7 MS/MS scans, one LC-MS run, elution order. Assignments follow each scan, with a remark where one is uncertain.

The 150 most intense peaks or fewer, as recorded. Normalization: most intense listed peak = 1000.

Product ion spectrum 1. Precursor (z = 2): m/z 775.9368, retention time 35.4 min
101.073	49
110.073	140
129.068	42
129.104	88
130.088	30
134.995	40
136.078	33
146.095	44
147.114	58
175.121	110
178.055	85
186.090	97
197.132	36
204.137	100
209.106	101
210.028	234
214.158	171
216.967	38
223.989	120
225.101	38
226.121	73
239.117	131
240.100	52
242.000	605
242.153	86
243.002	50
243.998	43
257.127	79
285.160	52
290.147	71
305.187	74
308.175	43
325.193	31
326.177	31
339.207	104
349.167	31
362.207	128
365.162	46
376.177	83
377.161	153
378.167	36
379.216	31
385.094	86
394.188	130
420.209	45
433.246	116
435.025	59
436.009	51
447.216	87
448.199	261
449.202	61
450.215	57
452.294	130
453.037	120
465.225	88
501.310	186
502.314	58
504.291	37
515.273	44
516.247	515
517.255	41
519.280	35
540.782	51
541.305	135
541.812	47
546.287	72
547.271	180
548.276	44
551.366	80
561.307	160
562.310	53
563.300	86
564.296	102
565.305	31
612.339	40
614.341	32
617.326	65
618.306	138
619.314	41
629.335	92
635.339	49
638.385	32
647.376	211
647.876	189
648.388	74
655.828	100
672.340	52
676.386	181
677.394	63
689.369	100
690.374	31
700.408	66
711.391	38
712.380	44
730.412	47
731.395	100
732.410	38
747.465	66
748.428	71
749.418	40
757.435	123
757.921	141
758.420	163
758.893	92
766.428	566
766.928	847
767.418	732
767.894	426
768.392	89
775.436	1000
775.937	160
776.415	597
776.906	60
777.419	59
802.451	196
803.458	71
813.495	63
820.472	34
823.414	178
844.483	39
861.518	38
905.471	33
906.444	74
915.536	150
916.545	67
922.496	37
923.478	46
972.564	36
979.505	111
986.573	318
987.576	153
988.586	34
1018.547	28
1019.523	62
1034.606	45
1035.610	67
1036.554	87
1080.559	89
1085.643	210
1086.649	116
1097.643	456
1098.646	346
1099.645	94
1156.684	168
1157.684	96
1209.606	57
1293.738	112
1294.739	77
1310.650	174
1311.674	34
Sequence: QQHAVAIIQGAAGTGK selected as M+1
Assignment confidence: 0.99
Mods: none
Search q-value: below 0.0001
Organism: Leuconostoc gelidum
Explained peaks: {"147.11": "y1", "204.14": "y2", "305.19": "y3", "362.21": "y4", "433.25": "y5", "561.31": "y7", "689.37": "y8", "802.45": "y9", "915.54": "y10", "986.57": "y11", "1085.64": "y12", "1156.68": "y13", "1293.74": "y14", "647.38": "y14(2+)", "257.13": "b2", "394.19": "b3", "465.23": "b4", "564.30": "b5", "635.34": "b6", "129.10": "y1-H2O", "130.09": "y1-NH3", "672.34": "y8-NH3", "239.12": "b2-H2O", "240.10": "b2-NH3", "376.18": "b3-H2O", "377.16": "b3-NH3", "447.22": "b4-H2O", "448.20": "b4-NH3", "546.29": "b5-H2O", "547.27": "b5-NH3", "617.33": "b6-H2O", "618.31": "b6-NH3", "730.41": "b7-H2O", "731.40": "b7-NH3", "844.48": "b8-NH3", "614.34": "b13-H2O(2+)", "101.07": "a1", "766.43": "precursor-H2O(2+)", "766.93": "precursor-NH3(2+)", "775.44": "precursor(2+)", "242.15": "AVA internal", "308.18": "HAV internal", "379.22": "HAVA internal", "110.07": "Imm-H", "378.17": "b3-NH3 13C", "449.20": "b4-NH3 13C", "548.28": "b5-NH3 13C", "562.31": "y7 13C", "565.31": "b5 13C", "619.31": "b6-NH3 13C", "647.88": "y14(2+) 13C", "690.37": "y8 13C", "775.94": "precursor(2+) 13C", "803.46": "y9 13C", "916.55": "y10 13C", "987.58": "y11 13C", "988.59": "y11 13C2", "1086.65": "y12 13C", "1157.68": "y13 13C", "1294.74": "y14 13C"}

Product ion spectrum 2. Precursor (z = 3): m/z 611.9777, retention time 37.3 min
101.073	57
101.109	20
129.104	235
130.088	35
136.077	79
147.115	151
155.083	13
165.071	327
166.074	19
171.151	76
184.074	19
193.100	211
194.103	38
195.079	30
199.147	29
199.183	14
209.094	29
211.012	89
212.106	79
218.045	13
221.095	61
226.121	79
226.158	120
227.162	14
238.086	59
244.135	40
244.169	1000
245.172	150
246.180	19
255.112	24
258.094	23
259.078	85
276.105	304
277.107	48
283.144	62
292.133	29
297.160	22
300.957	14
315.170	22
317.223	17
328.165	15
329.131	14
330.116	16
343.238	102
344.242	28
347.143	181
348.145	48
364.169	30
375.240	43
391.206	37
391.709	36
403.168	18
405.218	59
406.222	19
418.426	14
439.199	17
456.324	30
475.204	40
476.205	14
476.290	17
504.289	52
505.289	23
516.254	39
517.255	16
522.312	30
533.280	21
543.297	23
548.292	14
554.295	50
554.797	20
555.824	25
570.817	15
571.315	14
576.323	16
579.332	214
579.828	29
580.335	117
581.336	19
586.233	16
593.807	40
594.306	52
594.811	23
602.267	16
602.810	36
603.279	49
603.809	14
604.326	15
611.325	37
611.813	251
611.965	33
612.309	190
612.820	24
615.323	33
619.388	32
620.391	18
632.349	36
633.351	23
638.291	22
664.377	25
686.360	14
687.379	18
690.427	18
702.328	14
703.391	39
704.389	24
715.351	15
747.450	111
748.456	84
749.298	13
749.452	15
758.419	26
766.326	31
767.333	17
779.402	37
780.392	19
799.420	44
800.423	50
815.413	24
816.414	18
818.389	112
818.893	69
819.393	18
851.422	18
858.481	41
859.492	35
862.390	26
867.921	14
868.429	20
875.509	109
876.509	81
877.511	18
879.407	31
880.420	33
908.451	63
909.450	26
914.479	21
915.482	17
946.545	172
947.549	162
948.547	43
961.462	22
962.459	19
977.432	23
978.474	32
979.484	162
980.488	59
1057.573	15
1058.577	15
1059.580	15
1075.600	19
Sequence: VVSALRN(+0.98)GFGGHAMDSSK
Assignment confidence: 0.45
Alternative assignments: anything else (confidence 0.55)
Explained peaks: {"147.12": "y1", "638.29": "y6", "818.39": "y16(2+)", "867.92": "y17(2+)", "199.15": "b2", "1059.58": "b11", "129.10": "y1-H2O", "130.09": "y1-NH3", "171.15": "a2", "101.11": "Imm-K", "818.89": "y16(2+) 13C", "819.39": "y16(2+) 13C2", "868.43": "y17(2+) 13C"}

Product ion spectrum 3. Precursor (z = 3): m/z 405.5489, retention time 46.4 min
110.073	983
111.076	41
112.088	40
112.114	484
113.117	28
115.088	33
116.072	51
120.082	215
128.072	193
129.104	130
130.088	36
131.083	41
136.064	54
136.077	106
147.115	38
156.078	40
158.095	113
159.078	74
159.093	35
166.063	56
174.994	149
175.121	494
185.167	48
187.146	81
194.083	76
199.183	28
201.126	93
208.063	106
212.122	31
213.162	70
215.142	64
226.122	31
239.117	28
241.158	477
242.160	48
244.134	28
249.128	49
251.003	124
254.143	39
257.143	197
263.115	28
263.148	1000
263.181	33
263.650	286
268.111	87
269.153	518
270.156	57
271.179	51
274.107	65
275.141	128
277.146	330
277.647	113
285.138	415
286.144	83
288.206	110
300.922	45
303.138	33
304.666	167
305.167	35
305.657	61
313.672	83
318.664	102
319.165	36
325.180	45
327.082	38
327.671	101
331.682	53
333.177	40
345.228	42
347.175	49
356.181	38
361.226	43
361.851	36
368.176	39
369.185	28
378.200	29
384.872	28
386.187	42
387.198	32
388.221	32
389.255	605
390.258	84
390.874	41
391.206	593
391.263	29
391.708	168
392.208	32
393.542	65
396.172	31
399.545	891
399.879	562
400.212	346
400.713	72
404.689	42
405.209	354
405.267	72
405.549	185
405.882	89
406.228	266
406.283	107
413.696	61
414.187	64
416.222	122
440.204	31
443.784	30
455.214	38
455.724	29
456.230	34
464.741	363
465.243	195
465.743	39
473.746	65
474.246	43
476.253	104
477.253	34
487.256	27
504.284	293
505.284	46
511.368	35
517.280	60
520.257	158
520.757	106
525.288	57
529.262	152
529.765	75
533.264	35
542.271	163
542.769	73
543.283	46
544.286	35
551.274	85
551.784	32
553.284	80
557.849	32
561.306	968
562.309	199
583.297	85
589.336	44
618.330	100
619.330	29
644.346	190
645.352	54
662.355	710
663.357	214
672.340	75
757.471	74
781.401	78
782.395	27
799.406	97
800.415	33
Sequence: (+26.02)-IEFHTGDTLR
Assignment confidence: 0.85
Alternative assignments: anything else (confidence 0.15)
Mods: an acetaldehyde adduct on the N-terminus
Error: +12.9 ppm
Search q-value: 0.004
Organism: Leuconostoc gelidum
Explained peaks: {"175.12": "y1", "288.21": "y2", "389.26": "y3", "504.28": "y4", "561.31": "y5", "662.36": "y6", "331.68": "y6(2+)", "473.75": "y8(2+)", "269.15": "b2", "416.22": "b3", "553.28": "b4", "277.15": "b4(2+)", "327.67": "b5(2+)", "356.18": "b6(2+)", "413.70": "b7(2+)", "158.10": "y1-NH3", "271.18": "y2-NH3", "487.26": "y4-NH3", "244.13": "y4-NH3(2+)", "644.35": "y6-H2O", "781.40": "y7-H2O", "782.40": "y7-NH3", "391.21": "y7-H2O(2+)", "464.74": "y8-H2O(2+)", "529.26": "y9-H2O(2+)", "318.66": "b5-H2O(2+)", "347.18": "b6-H2O(2+)", "455.21": "b8-H2O(2+)", "112.11": "a1", "241.16": "a2", "525.29": "a4", "399.55": "precursor-H2O(3+)", "405.55": "precursor(3+)", "131.08": "TG-CO internal", "159.08": "TG internal", "187.15": "TL-CO internal", "215.14": "TL internal", "239.12": "HT internal", "257.14": "FH-CO internal", "274.11": "TGD internal", "285.14": "FH internal", "368.18": "FHT-H2O internal", "386.19": "FHT internal", "110.07": "Imm-H", "112.09": "Imm-R-NH3", "120.08": "Imm-F", "111.08": "Imm-H 13C", "113.12": "a1 13C", "242.16": "a2 13C", "270.16": "b2 13C", "277.65": "b4(2+) 13C", "286.14": "FH internal 13C", "319.17": "b5-H2O(2+) 13C", "390.26": "y3 13C", "391.26": "y3 13C2", "391.71": "y7-H2O(2+) 13C", "392.21": "y7-H2O(2+) 13C2", "399.88": "precursor-H2O(3+) 13C", "400.21": "precursor-H2O(3+) 13C2", "405.88": "precursor(3+) 13C", "465.24": "y8-H2O(2+) 13C", "465.74": "y8-H2O(2+) 13C2", "474.25": "y8(2+) 13C", "505.28": "y4 13C", "529.77": "y9-H2O(2+) 13C", "562.31": "y5 13C", "645.35": "y6-H2O 13C", "663.36": "y6 13C"}

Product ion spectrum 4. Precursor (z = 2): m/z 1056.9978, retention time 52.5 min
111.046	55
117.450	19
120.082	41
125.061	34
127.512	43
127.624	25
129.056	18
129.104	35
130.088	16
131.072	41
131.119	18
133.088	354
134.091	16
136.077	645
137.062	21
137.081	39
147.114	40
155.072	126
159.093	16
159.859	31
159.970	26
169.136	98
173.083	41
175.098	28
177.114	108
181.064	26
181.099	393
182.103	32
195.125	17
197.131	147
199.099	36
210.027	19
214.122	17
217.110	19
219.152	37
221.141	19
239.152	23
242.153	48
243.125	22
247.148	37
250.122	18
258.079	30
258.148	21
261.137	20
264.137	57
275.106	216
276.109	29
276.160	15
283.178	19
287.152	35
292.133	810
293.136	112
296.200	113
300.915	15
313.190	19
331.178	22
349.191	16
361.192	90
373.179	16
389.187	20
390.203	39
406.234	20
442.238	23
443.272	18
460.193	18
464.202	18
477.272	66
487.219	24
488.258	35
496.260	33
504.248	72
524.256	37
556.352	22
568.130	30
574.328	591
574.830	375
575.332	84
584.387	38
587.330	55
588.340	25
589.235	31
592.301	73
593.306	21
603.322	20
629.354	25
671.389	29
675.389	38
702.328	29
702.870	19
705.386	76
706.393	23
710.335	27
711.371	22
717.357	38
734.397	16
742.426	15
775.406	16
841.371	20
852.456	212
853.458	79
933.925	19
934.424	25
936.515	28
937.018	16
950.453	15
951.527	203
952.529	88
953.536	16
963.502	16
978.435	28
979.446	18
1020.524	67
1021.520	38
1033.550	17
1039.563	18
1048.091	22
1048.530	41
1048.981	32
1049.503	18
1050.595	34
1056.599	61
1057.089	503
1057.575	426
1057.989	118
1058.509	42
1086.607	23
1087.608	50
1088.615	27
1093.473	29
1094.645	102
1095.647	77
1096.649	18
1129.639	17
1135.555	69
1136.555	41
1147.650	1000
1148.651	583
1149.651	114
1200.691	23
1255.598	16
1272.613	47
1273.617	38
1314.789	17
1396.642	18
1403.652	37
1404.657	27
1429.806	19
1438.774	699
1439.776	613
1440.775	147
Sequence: FVNYWMHN(+0.98)GFVNVNNEK
Assignment confidence: 0.98
Mods: deamidation on N8
Error: +13.6 ppm
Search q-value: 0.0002
Explained peaks: {"147.11": "y1", "276.16": "y2", "390.20": "y3", "504.25": "y4", "603.32": "y5", "717.36": "y6", "963.50": "y8", "1020.52": "y9", "1135.56": "y10", "1272.61": "y11", "1403.65": "y12", "702.33": "y12(2+)", "933.93": "y15(2+)", "247.15": "b2", "361.19": "b3", "524.26": "b4", "710.34": "b5", "841.37": "b6", "978.44": "b7", "1093.47": "b8", "1396.64": "b11", "129.10": "y1-H2O", "130.09": "y1-NH3", "258.15": "y2-H2O", "373.18": "y3-NH3", "487.22": "y4-NH3", "1255.60": "y11-NH3", "219.15": "a2", "496.26": "a4", "120.08": "Imm-F", "136.08": "Imm-Y", "159.09": "Imm-W", "137.08": "Imm-Y 13C", "934.42": "y15(2+) 13C", "979.45": "b7 13C", "1021.52": "y9 13C", "1136.56": "y10 13C", "1273.62": "y11 13C", "1404.66": "y12 13C"}

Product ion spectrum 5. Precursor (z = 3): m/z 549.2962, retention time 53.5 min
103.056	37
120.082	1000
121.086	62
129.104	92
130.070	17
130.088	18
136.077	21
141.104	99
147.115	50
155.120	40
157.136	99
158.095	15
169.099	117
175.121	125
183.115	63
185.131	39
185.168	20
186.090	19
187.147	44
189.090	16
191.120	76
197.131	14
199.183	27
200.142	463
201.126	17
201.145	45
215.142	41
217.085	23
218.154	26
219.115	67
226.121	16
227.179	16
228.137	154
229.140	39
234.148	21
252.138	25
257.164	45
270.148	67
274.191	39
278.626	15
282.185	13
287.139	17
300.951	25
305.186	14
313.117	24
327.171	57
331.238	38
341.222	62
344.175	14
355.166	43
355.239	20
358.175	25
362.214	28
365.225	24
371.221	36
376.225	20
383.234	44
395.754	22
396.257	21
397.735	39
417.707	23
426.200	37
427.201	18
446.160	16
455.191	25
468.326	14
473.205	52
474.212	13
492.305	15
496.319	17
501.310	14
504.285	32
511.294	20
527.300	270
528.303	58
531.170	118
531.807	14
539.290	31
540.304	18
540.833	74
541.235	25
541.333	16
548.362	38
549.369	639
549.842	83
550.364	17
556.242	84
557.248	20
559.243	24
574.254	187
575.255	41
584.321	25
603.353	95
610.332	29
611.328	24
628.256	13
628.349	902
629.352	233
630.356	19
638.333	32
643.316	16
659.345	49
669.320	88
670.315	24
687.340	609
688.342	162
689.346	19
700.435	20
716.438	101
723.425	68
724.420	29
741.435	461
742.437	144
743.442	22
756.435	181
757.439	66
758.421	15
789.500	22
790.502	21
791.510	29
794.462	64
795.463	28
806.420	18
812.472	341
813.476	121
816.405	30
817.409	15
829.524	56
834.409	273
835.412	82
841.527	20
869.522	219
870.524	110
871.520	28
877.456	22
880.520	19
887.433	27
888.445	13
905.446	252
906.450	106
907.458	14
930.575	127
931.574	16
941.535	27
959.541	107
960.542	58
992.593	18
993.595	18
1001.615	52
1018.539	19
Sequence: KGGDDTLFALTN(-17.03)GVVR
Assignment confidence: 0.70
Alternative assignments: anything else (confidence 0.30)
Explained peaks: {"175.12": "y1", "274.19": "y2", "527.30": "y5", "628.35": "y6", "741.44": "y7", "371.22": "y7(2+)", "812.47": "y8", "959.54": "y9", "358.18": "b4", "473.21": "b5", "574.25": "b6", "687.34": "b7", "344.18": "b7(2+)", "834.41": "b8", "417.71": "b8(2+)", "905.45": "b9", "1018.54": "b10", "158.10": "y1-NH3", "257.16": "y2-NH3", "723.43": "y7-H2O", "362.21": "y7-H2O(2+)", "794.46": "y8-H2O", "397.74": "y8-H2O(2+)", "941.54": "y9-H2O", "169.10": "b2-NH3", "226.12": "b3-NH3", "455.19": "b5-H2O", "556.24": "b6-H2O", "278.63": "b6-H2O(2+)", "670.32": "b7-NH3", "816.41": "b8-H2O", "887.43": "b9-H2O", "659.35": "a7", "877.46": "a9", "157.14": "AL-CO internal", "185.13": "AL internal", "187.15": "TL-CO internal", "189.09": "DT-CO internal", "191.12": "FA-CO internal", "197.13": "TL-H2O internal", "215.14": "TL internal", "217.09": "DT internal", "219.12": "FA internal", "355.17": "TN(-17.03)GV internal", "120.08": "Imm-F", "121.09": "Imm-F 13C", "474.21": "b5 13C", "528.30": "y5 13C", "557.25": "b6-H2O 13C", "575.26": "b6 13C", "629.35": "y6 13C", "630.36": "y6 13C2", "688.34": "b7 13C", "689.35": "b7 13C2", "742.44": "y7 13C", "743.44": "y7 13C2", "795.46": "y8-H2O 13C", "813.48": "y8 13C", "817.41": "b8-H2O 13C", "835.41": "b8 13C", "906.45": "b9 13C", "907.46": "b9 13C2", "960.54": "y9 13C"}

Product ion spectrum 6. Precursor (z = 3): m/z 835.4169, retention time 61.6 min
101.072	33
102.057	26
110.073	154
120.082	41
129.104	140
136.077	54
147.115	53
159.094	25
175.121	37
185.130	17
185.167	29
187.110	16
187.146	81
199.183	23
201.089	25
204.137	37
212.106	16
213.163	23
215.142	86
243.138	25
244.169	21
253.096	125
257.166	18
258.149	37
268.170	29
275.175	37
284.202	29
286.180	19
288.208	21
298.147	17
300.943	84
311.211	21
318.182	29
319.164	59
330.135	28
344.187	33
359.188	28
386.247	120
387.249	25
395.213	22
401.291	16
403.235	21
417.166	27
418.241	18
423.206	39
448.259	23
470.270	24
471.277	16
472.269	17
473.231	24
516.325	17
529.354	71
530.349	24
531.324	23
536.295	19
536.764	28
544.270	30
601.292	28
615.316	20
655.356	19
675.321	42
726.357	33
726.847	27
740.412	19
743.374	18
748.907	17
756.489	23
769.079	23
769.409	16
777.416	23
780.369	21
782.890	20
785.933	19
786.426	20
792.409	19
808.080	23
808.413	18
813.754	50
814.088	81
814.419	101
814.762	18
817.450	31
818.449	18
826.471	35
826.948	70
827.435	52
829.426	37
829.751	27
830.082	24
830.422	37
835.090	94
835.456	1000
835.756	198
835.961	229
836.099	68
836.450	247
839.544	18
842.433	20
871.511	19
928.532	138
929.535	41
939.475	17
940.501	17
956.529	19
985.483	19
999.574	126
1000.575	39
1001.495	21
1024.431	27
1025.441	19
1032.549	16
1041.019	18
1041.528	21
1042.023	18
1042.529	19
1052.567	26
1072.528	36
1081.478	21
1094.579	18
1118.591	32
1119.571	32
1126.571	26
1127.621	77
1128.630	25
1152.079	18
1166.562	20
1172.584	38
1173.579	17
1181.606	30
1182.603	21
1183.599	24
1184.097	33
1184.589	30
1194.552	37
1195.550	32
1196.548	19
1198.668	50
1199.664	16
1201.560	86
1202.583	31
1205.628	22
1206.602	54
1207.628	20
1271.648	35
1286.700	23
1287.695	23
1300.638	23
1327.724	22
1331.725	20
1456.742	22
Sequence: HDGILEDEDGIKELFM(+15.99)ELQQK selected as M+1
Assignment confidence: 0.90
Mods: oxidation on M16
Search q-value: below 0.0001
Organism: Leuconostoc gelidum
Explained peaks: {"147.12": "y1", "275.18": "y2", "403.24": "y3", "516.33": "y4", "792.41": "y6", "939.48": "y7", "1052.57": "y8", "1181.61": "y9", "655.36": "y10(2+)", "740.41": "y12(2+)", "1041.02": "y17(2+)", "1183.60": "y20(2+)", "253.10": "b2", "423.21": "b4", "212.11": "b4(2+)", "536.30": "b5", "780.37": "b7", "1024.43": "b9", "1194.55": "b11", "726.36": "b13(2+)", "782.89": "b14(2+)", "129.10": "y1-H2O", "257.17": "y2-H2O", "258.15": "y2-NH3", "395.21": "a4", "813.75": "precursor-CH4SO(3+)", "835.09": "precursor(3+)", "101.07": "Imm-Q", "102.06": "Imm-E", "110.07": "Imm-H", "120.08": "Imm-F", "814.09": "precursor-CH4SO(3+) 13C", "814.42": "precursor-CH4SO(3+) 13C2", "1025.44": "b9 13C", "1041.53": "y17(2+) 13C", "1042.02": "y17(2+) 13C2", "1042.53": "y17(2+) 13C3", "1182.60": "y9 13C", "1184.10": "y20(2+) 13C", "1184.59": "y20(2+) 13C2", "1195.55": "b11 13C", "1196.55": "b11 13C2"}

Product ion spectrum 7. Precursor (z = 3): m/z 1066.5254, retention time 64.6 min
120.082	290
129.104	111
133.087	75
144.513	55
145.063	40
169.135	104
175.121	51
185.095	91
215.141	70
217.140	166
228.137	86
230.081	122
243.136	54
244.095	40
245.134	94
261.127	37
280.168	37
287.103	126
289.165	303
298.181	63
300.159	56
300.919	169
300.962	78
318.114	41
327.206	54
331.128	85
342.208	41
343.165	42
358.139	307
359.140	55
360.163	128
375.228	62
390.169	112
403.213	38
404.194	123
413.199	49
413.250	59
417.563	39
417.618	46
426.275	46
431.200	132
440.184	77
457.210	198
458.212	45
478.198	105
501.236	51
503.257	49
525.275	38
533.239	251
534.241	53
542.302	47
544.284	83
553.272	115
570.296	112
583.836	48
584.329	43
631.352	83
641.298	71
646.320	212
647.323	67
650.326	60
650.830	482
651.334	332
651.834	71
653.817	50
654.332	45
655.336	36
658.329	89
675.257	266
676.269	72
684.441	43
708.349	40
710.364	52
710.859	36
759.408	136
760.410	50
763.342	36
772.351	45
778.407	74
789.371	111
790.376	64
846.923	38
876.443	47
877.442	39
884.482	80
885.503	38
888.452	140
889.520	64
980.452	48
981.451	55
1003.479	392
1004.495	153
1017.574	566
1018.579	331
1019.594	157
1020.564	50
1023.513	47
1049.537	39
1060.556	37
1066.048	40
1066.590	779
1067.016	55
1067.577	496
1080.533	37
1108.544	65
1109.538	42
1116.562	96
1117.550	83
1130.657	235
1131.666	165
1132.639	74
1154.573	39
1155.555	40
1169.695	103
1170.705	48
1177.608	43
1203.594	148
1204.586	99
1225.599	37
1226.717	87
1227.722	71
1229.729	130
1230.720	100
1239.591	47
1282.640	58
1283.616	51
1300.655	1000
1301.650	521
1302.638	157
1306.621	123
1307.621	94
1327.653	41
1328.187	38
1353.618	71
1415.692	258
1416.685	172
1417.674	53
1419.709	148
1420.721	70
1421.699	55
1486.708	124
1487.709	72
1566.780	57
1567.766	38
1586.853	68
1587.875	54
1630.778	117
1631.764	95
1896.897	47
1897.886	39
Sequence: LMDALNMKPYELFGSADPSIDELLEDNR selected as M+1
Assignment confidence: 0.99
Mods: none
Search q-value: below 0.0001
Organism: Leuconostoc gelidum
Explained peaks: {"175.12": "y1", "289.17": "y2", "404.19": "y3", "533.24": "y4", "646.32": "y5", "759.41": "y6", "888.45": "y7", "1003.48": "y8", "1116.56": "y9", "1203.59": "y10", "1300.66": "y11", "650.83": "y11(2+)", "1415.69": "y12", "708.35": "y12(2+)", "1486.71": "y13", "1630.78": "y15", "245.13": "b2", "360.16": "b3", "431.20": "b4", "544.28": "b5", "658.33": "b6", "789.37": "b7", "1306.62": "b11", "653.82": "b11(2+)", "1419.71": "b12", "710.36": "b12(2+)", "1566.78": "b13", "1896.90": "b17", "1282.64": "y11-H2O", "1283.62": "y11-NH3", "641.30": "b6-NH3", "772.35": "b7-NH3", "846.92": "b15-H2O(2+)", "217.14": "a2", "145.06": "GS internal", "185.10": "PS internal", "215.14": "EL-CO internal", "228.14": "LN internal", "230.08": "DN internal", "243.14": "EL internal", "261.13": "PY internal", "280.17": "PSI-H2O internal", "298.18": "PSI internal", "300.16": "DAL internal", "318.11": "MDA internal", "331.13": "GSAD internal", "390.17": "PYE internal", "503.26": "PYEL internal", "553.27": "YELF internal", "650.33": "PYELF internal", "655.34": "PSIDEL internal", "120.08": "Imm-F", "534.24": "y4 13C", "647.32": "y5 13C", "651.33": "y11(2+) 13C", "651.83": "y11(2+) 13C2", "710.86": "b12(2+) 13C", "760.41": "y6 13C", "790.38": "b7 13C", "1301.65": "y11 13C", "1307.62": "b11 13C", "1416.69": "y12 13C", "1420.72": "b12 13C", "1487.71": "y13 13C", "1897.89": "b17 13C"}

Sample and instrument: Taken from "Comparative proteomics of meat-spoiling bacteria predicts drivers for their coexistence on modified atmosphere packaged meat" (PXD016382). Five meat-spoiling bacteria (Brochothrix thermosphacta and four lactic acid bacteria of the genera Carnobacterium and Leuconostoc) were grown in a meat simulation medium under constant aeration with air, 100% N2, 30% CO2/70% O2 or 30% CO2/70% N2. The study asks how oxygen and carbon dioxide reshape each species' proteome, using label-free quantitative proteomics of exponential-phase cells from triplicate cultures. Recorded for this sample: material: bacterial cells; medium: meat simulation medium; time: exponential growth phase. enzyme=trypsin. Data were collected with HCD fragmentation on Q Exactive HF-X.